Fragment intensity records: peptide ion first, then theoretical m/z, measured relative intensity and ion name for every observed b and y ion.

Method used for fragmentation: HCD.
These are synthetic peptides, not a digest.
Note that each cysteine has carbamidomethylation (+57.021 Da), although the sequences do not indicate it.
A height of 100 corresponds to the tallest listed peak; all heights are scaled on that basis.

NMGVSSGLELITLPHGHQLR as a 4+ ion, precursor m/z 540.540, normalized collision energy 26
(175.119 | 3) y1
(246.091 | 16) b2
(303.112 | 9) b3
(374.204 | 10) y6++
(391.228 | 8) y10+++
(402.181 | 6) b4
(422.730 | 77) y7++
(479.272 | 18) y8++
(489.213 | 2) b5
(529.796 | 98) y9++
(553.320 | 3) y4
(586.338 | 100) y10++
(610.342 | 12) y5
(633.266 | 13) b7
(642.880 | 68) y11++
(707.402 | 53) y12++
(746.350 | 10) b8
(792.454 | 10) y14++
(835.970 | 7) y15++
(844.454 | 37) y7
(875.393 | 22) b9
(879.487 | 13) y16++
(957.531 | 3) y18++
(957.538 | 3) y8
(988.477 | 8) b10
(1058.585 | 3) y9

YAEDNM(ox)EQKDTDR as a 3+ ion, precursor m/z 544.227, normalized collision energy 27
(175.119 | 4) y1
(235.108 | 24) b2
(290.146 | 1) y2
(317.661 | 1) y5++
(364.150 | 2) b3
(381.691 | 1) y6++
(391.194 | 4) y3
(446.212 | 1) y7++
(479.177 | 1) b4
(506.221 | 4) y4
(519.730 | 2) y8++
(576.751 | 12) y9++
(634.265 | 22) y10++
(698.786 | 100) y11++
(728.780 | 1) b12++
(734.304 | 65) y12++
(762.374 | 2) y6
(891.417 | 1) y7

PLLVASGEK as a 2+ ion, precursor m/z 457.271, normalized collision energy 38
(147.113 | 36) y1
(211.144 | 100) b2
(276.155 | 13) y2
(324.228 | 23) b3
(333.177 | 41) y3
(420.209 | 70) y4
(423.297 | 3) b4
(491.246 | 91) y5
(590.314 | 63) y6
(703.398 | 77) y7
(816.483 | 38) y8

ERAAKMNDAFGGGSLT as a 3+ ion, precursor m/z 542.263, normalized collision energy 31
(120.066 | 100) y1
(233.150 | 18) y2
(278.664 | 1) b5++
(286.151 | 8) b2
(320.182 | 1) y3
(344.184 | 4) b6++
(357.188 | 3) b3
(377.203 | 1) y4
(401.205 | 5) b7++
(428.225 | 21) b4
(458.719 | 10) b8++
(491.246 | 1) y6
(494.237 | 10) b9++
(556.320 | 9) b5
(567.772 | 14) b10++
(596.282 | 10) b11++
(624.793 | 7) b12++
(653.304 | 18) b13++
(687.361 | 20) b6
(696.820 | 48) b14++
(753.362 | 6) b15++
(801.404 | 3) b7
(916.431 | 5) b8
(987.468 | 4) b9
(1134.536 | 2) b10
(1392.632 | 1) b14

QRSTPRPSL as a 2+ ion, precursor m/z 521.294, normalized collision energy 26
(285.167 | 16) b2
(285.174 | 16) y5++
(316.187 | 42) y3
(363.704 | 100) b6++
(455.746 | 30) b8++
(569.341 | 35) y5
(670.388 | 25) y6
(757.420 | 57) y7

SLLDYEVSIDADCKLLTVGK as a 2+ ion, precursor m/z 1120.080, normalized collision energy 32
(147.113 | 31) y1
(201.123 | 54) b2
(204.134 | 31) y2
(303.203 | 33) y3
(404.250 | 28) y4
(429.234 | 51) b4
(592.298 | 28) b5
(721.340 | 42) b6
(918.544 | 31) y8
(963.480 | 24) y17++
(1104.608 | 25) y10
(1219.635 | 51) y11
(1332.719 | 25) y12
(1419.751 | 100) y13
(1518.820 | 30) y14
(1647.862 | 24) y15

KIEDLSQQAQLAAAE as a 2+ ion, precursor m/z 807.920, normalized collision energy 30
(148.060 | 75) y1
(219.098 | 96) y2
(242.186 | 6) b2
(290.135 | 28) y3
(361.172 | 19) y4
(371.229 | 20) b3
(407.719 | 5) b7++
(471.748 | 24) b8++
(474.256 | 11) y5
(486.256 | 16) b4
(507.267 | 46) b9++
(571.296 | 82) b10++
(599.340 | 50) b5
(602.314 | 5) y6
(627.838 | 100) b11++
(663.357 | 36) b12++
(673.352 | 3) y7
(686.372 | 15) b6
(698.875 | 17) b13++
(734.394 | 7) b14++
(814.430 | 27) b7
(942.489 | 30) b8
(1013.526 | 45) b9
(1141.585 | 65) b10
(1254.669 | 22) b11
(1325.706 | 18) b12
(1396.743 | 8) b13

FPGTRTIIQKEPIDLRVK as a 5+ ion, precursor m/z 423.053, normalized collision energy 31
(147.113 | 60) y1
(245.128 | 5) b2
(246.181 | 6) y2
(258.187 | 94) y4++
(280.848 | 10) y7+++
(315.700 | 10) y5++
(366.561 | 7) y9+++
(372.242 | 9) y6++
(387.219 | 6) b7++
(402.282 | 15) y3
(420.769 | 84) y7++
(485.290 | 14) y8++
(515.366 | 58) y4
(549.338 | 10) y9++
(613.367 | 10) y10++
(623.042 | 13) y16+++
(630.393 | 100) y5
(741.427 | 5) b13++
(743.477 | 28) y6
(773.430 | 6) b7
(840.530 | 51) y7
(886.515 | 5) b8
(969.573 | 7) y8
(1014.573 | 4) b9

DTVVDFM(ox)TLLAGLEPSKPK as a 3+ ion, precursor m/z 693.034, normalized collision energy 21
(217.082 | 18) b2
(244.166 | 2) y2
(316.150 | 19) b3
(415.219 | 9) b4
(556.345 | 2) y5
(627.377 | 1) y12++
(700.895 | 1) y13++
(774.429 | 11) y14++
(831.942 | 65) y15++
(855.493 | 3) y8
(881.476 | 100) y16++
(926.531 | 5) y9
(931.011 | 41) y17++